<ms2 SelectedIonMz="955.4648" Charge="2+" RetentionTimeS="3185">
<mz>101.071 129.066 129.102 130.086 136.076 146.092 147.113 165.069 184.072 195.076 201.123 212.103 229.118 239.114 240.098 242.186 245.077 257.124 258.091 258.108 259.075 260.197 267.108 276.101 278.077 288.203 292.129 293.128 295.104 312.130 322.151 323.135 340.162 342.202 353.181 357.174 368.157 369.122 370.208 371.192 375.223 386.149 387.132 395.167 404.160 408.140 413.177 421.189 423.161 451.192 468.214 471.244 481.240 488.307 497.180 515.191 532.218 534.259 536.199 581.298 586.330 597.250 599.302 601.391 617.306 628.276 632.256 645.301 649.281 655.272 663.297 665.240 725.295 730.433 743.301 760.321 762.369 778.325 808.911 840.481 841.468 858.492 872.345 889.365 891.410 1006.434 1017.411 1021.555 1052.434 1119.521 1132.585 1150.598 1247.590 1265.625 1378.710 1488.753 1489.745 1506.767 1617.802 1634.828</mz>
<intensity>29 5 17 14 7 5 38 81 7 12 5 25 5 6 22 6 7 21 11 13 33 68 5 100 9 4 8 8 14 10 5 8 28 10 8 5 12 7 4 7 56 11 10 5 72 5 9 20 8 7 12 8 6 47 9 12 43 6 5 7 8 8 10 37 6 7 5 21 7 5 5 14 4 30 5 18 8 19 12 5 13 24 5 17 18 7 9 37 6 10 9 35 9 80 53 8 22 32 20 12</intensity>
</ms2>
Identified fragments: 276.101 b2, 1265.625 y10, 404.160 b3, 260.197 y2, 375.223 y3, 1378.710 y11, 488.307 y4, 532.218 b4, 147.113 y1, 601.391 y5, 1021.555 y8, 1150.598 y9, 259.075 b2-NH3, 1506.767 y12, 730.433 y6, 101.071 imm(Q), 340.162 b3-CH4SO, 212.103 b2-CH4SO, 858.492 y7, 1489.745 y12-NH3, 240.098 internal-QE-H2O, 645.301 b5, 257.124 internal-QQ, 1617.802 y13-NH3, 760.321 b6, 889.365 b7, 129.102 y1-H2O, 130.086 y1-NH3, 841.468 y7-NH3, 258.108 internal-QE, 808.911 y13-H2O(2+), 1634.828 y13, 515.191 b4-NH3, 258.091 b2-H2O, 386.149 b3-H2O, 342.202 internal-LLD, 387.132 b3-NH3, 1132.585 y9-H2O, 292.129 internal-YQ, 1488.753 y12-H2O, 471.244 internal-ELLD, 353.181 internal-QEL-H2O, 628.276 b5-NH3, 371.192 internal-QEL, 136.076 imm(Y), 245.077 internal-DE, 534.259 internal-YQEL, 617.306 a5, 1052.434 b8, 242.186 y2-H2O, 872.345 b7-NH3, 229.118 internal-LD, 743.301 b6-NH3, 357.174 internal-QLD, 536.199 internal-DEYQ, 201.123 internal-LD-CO, 408.140 internal-DEY, 840.481 y7-H2O, 370.208 internal-QQL
Best hit: M[Oxidation]QQQLDEYQELLDIK
Estimated probability: 99%
Monoisotopic mass: 1908.9139 Da | Mass error: +0.6 ppm | Cleavages seen: 13 of 14 | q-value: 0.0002 | From protein: Prelamin-A/C (LMNA, P02545) | Position in protein: 352-366 | Protein's organism: Homo sapiens

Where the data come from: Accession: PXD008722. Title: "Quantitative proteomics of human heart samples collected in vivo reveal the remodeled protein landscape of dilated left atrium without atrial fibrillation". The sample comes from Homo sapiens. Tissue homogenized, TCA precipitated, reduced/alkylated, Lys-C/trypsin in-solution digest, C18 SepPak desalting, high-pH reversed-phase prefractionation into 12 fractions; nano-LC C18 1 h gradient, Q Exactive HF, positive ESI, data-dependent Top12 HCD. Digestion: trypsin. Precursors were fragmented using HCD.